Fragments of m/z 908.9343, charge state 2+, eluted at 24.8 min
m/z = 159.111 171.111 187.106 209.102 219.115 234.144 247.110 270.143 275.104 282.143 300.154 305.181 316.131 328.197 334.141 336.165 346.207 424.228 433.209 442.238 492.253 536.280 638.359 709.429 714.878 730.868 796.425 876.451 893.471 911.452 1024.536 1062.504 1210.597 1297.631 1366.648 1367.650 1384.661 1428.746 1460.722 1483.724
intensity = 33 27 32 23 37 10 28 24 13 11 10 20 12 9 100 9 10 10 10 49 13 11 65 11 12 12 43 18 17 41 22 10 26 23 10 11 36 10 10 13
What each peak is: 334.141 is b3 | 638.359 is y6 | 442.238 is y4 | 796.425 is y8 | 911.452 is y9 | 219.115 is internal VM[Oxidation]-CO | 1384.661 is y14 | 159.111 is a2 | 187.106 is b2 | 247.110 is internal VM[Oxidation] | 1210.597 is y12 | 270.143 is b3-CH4SO | 1297.631 is y13 | 209.102 is internal HA | 1024.536 is y10 | 305.181 is y3 | 1483.724 is y15 | 492.253 is internal PVHAS | 316.131 is b3-H2O | 282.143 is internal GEI-H2O | 1367.650 is y14-H2O M+1 | 300.154 is internal GEI | 433.209 is b4 | 424.228 is y4-H2O | 234.144 is y2 | 1366.648 is y14-H2O
Suggested sequence: SVM[Oxidation]VSSGEIN[Deamidated]GTPVHASK
Match confidence: confident, 99%
Formula: C75H125N21O29S; Theoretical neutral mass: 1815.8673 Da; Mass error: -7.3 ppm; Explained intensity: 80%; From protein: beta-glucosidase (Fjoh_1564, A5FJM2); Position in protein: 267-284; Taxon: Flavobacterium johnsoniae; Observed mass: 1815.854 Da; Order not fixed by the main ion series: S1-V2, G7-E8, G11-T12, P13-V14, S17-K18

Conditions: The specimen is from Flavobacterium johnsoniae UW101. Conditions of this sample: strain: UW101; material: soluble fraction; extract: SDS-PAGE gel bands, trypsin digest. The proteins had been digested by trypsin. Acquisition was done on Orbitrap Fusion Lumos.